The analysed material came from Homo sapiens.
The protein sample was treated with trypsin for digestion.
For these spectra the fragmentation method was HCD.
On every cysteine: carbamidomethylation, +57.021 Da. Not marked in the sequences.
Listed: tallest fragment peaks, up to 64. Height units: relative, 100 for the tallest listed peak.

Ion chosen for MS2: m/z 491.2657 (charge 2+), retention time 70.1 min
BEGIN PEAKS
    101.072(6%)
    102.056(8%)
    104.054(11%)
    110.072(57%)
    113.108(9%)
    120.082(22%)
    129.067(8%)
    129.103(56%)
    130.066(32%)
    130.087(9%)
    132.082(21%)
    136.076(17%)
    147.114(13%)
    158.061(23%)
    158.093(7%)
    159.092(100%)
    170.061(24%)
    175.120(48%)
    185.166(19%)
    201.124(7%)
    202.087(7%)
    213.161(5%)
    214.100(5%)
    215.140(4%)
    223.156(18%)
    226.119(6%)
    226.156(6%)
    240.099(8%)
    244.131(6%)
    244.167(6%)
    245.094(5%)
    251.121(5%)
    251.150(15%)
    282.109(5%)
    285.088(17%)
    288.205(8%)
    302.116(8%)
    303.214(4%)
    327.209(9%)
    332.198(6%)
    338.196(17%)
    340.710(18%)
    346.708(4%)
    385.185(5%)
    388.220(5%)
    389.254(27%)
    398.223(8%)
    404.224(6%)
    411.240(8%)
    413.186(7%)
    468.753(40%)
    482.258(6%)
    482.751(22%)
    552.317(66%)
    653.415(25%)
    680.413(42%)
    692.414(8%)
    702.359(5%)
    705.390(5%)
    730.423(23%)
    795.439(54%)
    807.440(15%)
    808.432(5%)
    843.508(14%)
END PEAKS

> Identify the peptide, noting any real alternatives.
WDKYTIR, 0.99

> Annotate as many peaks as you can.
mz,ion
175.120,y1 +R
288.205,y2 +I
389.254,y3 +T
552.317,y4 +Y
680.413,y5 +K
340.710,y5(2+)
795.439,y6 +D
398.223,y6(2+)
302.116,b2 +WD
158.093,y1-NH3
332.198,y5-NH3(2+)
413.186,b3-NH3
482.258,precursor-H2O(2+)
482.751,precursor-NH3(2+)
215.140,internal-TI
244.131,internal-DK
136.076,imm(Y)
159.092,imm(W)

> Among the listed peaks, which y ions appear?
y1, y2, y3, y4, y5 and y6.

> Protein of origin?
Protein FAM50A (FAM50A, Q14320), residues 333 to 339 (other genes whose proteins hold it: 1).